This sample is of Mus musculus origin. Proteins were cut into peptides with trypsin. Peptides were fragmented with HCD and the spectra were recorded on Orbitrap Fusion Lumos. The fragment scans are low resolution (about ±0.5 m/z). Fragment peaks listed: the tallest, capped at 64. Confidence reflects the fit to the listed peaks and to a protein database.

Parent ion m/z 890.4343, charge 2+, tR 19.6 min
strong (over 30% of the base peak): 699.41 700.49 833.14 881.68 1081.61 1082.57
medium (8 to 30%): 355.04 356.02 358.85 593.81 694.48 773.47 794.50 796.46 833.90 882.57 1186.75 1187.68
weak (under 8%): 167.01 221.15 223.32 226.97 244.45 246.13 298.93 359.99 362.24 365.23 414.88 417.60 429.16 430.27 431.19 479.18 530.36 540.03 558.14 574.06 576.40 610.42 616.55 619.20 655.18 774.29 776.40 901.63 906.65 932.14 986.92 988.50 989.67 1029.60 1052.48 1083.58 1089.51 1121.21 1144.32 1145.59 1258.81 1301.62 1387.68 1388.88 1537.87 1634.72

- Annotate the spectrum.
  * 773.47 = y7+
* 901.63 = y8+ +Q
* 988.50 = y9+ +S
* 1089.51 = y10+ +T
* 1186.75 = y11+ +P
* 593.81 = y11++
* 1387.68 = y13+ +SN
* 694.48 = y13++
* 796.46 = y15++ +GF
* 246.13 = b3+ +STG
* 576.40 = b6-H2O+
* 365.23 = a4+
* 881.68 = precursor-H2O++
* 989.67 = y9+ isotope
* 1187.68 = y11+ isotope

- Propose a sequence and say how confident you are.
  STGFSNPTSQSASQRPK - very high

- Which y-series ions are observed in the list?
  y7, y8, y9, y10, y11, y13 and y15.